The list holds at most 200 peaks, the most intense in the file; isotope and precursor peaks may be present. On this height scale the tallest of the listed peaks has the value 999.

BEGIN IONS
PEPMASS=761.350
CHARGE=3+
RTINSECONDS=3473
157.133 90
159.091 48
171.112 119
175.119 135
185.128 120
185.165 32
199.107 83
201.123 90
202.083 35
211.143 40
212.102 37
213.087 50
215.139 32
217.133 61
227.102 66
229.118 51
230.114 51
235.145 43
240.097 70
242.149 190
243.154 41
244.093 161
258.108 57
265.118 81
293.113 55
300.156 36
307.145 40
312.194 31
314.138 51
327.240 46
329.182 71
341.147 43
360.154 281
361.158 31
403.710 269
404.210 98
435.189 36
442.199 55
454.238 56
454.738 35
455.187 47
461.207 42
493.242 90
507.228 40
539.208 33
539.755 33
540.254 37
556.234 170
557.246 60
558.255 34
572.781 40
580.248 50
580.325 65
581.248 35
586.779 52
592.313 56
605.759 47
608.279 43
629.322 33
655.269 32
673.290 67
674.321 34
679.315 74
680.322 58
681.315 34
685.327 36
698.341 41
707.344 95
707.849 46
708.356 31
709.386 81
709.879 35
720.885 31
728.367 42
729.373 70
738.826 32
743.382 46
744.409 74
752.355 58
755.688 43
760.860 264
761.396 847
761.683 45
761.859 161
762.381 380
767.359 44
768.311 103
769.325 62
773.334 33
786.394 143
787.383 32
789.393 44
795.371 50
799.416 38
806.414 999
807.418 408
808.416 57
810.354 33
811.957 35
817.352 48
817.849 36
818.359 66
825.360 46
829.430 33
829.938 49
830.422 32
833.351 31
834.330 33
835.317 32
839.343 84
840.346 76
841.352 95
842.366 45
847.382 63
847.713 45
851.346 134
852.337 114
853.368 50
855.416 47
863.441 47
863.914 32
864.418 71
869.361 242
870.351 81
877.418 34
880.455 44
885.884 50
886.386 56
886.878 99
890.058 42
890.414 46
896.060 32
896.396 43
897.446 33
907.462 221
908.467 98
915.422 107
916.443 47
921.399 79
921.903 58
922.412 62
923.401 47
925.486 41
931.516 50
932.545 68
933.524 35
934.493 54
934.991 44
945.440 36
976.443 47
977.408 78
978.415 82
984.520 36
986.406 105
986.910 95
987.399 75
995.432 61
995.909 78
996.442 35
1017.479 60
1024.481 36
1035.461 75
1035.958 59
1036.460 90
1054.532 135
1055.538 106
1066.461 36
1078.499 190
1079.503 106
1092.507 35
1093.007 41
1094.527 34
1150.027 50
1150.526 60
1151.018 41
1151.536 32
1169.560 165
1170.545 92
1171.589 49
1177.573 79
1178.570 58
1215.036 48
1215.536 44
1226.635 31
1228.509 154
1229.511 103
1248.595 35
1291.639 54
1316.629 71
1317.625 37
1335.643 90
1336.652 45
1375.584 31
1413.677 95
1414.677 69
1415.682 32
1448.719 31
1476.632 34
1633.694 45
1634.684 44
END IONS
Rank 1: TPENNPDTPFDFTPENYKR, very high, 98%
Modifications: none; Molecular formula: C101H144N26O35; Cleavages seen: 11 of 18; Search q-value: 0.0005; From protein: NADH dehydrogenase [ubiquinone] flavoprotein 2, mitochondrial (NDUFV2, P19404); Taxon: Homo sapiens; Neutral mass: 2281.028 Da; Cleavage: one end was not made by the enzyme; Stretches of unproven order: T1-P2, E3-N5, P6-D7, P14-E15, N16-K18
Annotated peaks: a_2 = 171.11; y_1 = 175.12; b_2 = 199.11; a_3 = 300.16; int PEN = 341.15; int PFD = 360.15; int PFD 13C = 361.16; y_6^2+ = 403.71; y_6^2+ 13C = 404.21; y_7^2+ = 454.24; y_7^2+ 13C = 454.74; int PENN = 455.19; b_5-NH3 = 539.21; b_5 = 556.23; int PDTPF = 558.26; y_4 = 580.33; y_11-H2O^2+ = 698.34; y_11^2+ = 707.34; y_11^2+ 13C = 707.85; y_11^2+ 13C2 = 708.36; b_7 = 768.31; y_6-NH3 = 789.39; y_6 = 806.41; y_6 13C = 807.42; y_6 13C2 = 808.42; b_8-H2O = 851.35; b_8-NH3 = 852.34; y_14^2+ = 863.91; b_8 = 869.36; y_7 = 907.46; y_7 13C = 908.47; y_8 = 1054.53; y_8 13C = 1055.54; y_9 = 1169.56; b_11 = 1228.51; b_11 13C = 1229.51; y_10 = 1316.63; y_10 13C = 1317.63; b_12 = 1375.58; y_11 = 1413.68; y_11 13C = 1414.68; y_11 13C2 = 1415.68; b_13 = 1476.63

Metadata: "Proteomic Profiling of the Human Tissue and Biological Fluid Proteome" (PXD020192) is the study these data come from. Material from Homo sapiens was analysed. Recorded for this sample: material: frontal cortex; clinical group: normal. Enzyme: trypsin. Which instrument and fragmentation? Q Exactive HF and HCD.